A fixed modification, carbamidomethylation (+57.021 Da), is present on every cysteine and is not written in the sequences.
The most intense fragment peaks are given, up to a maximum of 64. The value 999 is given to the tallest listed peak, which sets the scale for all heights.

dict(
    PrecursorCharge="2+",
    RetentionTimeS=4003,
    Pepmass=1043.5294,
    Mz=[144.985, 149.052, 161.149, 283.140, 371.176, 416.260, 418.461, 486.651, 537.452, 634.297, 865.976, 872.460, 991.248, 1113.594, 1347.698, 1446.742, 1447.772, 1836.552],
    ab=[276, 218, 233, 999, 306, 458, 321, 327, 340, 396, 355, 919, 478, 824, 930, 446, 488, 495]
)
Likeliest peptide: LEDPGQVSFAGIGGLNDQIR - 90%
Chemical formula: C90H144N26O31
Error: -2.3 ppm
Matched intensity: 47%
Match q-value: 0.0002
Protein's organism: Madurella mycetomatis
Neutral mass: 2085.044 Da
Cleavage: one end was not made by the enzyme
Fragment assignments: 283.140 int. PGQ; 416.260 y3; 872.460 y8; 1113.594 y11; 1347.698 y13

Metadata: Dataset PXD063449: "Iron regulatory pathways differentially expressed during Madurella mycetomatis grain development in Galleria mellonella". Species: Madurella mycetomatis. Recorded for this sample: strain: MM55; material: mycelia; treatment: iron limitation; time: 7 days; medium: iron-deplete yeast nitrogen base with glucose and glutamine, pH 6.5; extract: SDS lysate, FASP tryptic digest. Cleaved with trypsin. How were the spectra acquired? On Q Exactive, using HCD.